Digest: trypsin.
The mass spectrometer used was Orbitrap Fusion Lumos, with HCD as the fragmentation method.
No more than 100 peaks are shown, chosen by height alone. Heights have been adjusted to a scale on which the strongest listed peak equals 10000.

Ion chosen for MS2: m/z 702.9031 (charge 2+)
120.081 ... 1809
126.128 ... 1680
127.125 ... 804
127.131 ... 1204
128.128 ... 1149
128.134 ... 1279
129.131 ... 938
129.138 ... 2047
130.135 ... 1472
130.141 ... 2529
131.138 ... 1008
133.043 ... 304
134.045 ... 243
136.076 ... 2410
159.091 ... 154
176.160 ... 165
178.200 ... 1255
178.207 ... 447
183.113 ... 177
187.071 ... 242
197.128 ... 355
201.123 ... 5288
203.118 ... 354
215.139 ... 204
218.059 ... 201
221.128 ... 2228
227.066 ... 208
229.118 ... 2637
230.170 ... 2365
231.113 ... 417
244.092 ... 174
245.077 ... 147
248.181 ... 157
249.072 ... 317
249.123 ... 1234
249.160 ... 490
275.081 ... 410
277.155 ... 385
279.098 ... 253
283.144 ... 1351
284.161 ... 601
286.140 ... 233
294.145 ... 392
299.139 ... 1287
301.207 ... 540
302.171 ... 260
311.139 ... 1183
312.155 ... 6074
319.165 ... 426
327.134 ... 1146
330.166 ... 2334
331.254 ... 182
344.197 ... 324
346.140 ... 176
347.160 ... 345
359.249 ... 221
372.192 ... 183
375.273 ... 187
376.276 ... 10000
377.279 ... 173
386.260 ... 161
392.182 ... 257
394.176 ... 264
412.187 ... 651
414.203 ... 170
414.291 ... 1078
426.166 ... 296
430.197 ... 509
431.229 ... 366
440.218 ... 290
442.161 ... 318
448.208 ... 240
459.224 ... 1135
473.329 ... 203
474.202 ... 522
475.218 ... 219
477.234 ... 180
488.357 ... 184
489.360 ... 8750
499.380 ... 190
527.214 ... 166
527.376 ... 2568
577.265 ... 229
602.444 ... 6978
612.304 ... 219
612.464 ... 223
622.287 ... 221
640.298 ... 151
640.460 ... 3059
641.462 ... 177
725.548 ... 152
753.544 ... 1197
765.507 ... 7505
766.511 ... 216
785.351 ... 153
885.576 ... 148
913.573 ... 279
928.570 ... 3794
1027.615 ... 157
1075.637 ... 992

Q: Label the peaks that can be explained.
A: y1 = 376.276; y2 = 489.360; y3 = 602.444; y4 = 765.507; y5 = 928.570; y6 = 1075.637; b2 = 229.118; b3 = 330.166; b4 = 477.234; b5 = 640.298; y1-NH3 = 359.249; b3-H2O = 312.155; b4-H2O = 459.224; b5-H2O = 622.287; b6-H2O = 785.351; a2 = 201.123; a3 = 302.171; a5 = 612.304; internal LT-H2O = 197.128; internal LT = 215.139; internal TF-CO = 221.128; internal TF-H2O = 231.113; internal TF = 249.123; internal YL-CO = 249.160; internal YL = 277.155; internal FY-CO = 283.144; internal YY-CO = 299.139; internal FY = 311.139; internal YY = 327.134; internal TFY-H2O = 394.176; internal TFY = 412.187; internal YYL = 440.218; internal FYY = 474.202; Imm-F = 120.081; Imm-Y = 136.076; cleaved tag = 230.170; reporter = 126.128; reporter = 127.125; reporter = 127.131; reporter = 128.128; reporter = 128.134; reporter = 129.131; reporter = 129.138; reporter = 130.135; reporter = 130.141; reporter = 131.138; y1 M+1 = 377.279; y4 M+1 = 766.511

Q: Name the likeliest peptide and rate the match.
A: DLTFYYLIK[TMT6plex] [0.99]

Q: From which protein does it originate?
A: Pregnancy zone protein (Pzp, Q61838), residues 491 to 499.

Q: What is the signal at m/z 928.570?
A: Peak at m/z 928.570, assigned y5: the last 5 residues (YYLIK), charge 1+.